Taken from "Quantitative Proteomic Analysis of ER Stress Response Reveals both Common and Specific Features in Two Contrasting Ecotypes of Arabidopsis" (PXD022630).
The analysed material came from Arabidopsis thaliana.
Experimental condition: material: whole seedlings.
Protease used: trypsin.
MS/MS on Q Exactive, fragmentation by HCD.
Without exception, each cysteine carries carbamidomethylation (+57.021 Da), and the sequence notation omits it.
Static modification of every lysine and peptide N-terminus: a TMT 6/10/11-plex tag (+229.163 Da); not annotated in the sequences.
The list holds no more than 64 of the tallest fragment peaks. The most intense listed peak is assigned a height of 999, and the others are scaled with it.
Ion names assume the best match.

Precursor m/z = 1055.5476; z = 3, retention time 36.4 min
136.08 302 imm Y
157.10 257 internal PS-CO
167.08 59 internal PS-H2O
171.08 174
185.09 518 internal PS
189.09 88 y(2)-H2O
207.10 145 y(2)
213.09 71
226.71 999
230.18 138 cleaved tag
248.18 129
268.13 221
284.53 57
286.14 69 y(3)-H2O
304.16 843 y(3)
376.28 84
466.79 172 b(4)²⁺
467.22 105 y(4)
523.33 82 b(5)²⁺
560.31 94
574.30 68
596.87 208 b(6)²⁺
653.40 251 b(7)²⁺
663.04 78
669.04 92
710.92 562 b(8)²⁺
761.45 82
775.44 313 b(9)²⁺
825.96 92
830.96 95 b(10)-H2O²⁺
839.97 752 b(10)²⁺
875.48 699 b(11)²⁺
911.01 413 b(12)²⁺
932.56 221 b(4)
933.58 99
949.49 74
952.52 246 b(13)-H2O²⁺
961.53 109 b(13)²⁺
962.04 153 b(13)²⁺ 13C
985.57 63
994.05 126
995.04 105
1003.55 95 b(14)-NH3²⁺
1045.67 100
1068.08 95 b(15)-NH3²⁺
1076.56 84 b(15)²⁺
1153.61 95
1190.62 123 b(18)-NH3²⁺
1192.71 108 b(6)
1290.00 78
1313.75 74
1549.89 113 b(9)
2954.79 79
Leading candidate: KTEDLFLDEEAATTETSGLTSYPST
Probability: 0.99
Runners-up: none
Monoisotopic mass: 3163.5702 Da; Error: +16.0 ppm; Matched intensity: 70%; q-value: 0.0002; Residues the ladder does not order: K1-D4, T14-E15, T16-S21, S24-T25